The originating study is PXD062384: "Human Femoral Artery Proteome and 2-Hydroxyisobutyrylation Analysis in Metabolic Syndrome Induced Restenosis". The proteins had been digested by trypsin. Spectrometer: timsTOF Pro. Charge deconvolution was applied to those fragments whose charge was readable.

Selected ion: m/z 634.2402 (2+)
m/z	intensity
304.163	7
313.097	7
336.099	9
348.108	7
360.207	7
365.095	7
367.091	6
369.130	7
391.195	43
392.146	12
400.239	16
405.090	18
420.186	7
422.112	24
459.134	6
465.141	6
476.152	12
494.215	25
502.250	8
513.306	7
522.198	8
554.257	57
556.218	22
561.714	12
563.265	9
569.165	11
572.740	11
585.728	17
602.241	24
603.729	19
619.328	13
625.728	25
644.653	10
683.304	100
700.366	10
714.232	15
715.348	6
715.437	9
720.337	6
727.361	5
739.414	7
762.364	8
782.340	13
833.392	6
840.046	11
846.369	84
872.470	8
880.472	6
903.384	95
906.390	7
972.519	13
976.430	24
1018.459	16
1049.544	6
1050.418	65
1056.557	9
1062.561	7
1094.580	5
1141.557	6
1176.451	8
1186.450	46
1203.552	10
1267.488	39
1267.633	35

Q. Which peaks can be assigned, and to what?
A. {"y2+": 304.163, "y3+": 391.195, "y4+": 554.257, "y5+": 683.304, "y6+": 846.369, "y7+": 903.384, "y8+": 1050.418, "b3+": 365.095, "b4+": 422.112, "b6+": 714.232, "b4-NH3+": 405.090, "precursor-CH4SO++": 602.241, "precursor-NH3++": 625.728}

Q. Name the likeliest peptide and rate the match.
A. CNM[Oxidation]GYEYSER
Estimated confidence: 99%

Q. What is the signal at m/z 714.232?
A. mz=714.232; ion=b6+; description=the first 6 residues (CNMGYE), charge 1+

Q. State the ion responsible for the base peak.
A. That's y5+ at m/z 683.304, in other words the last 5 residues (EYSER), charge 1+.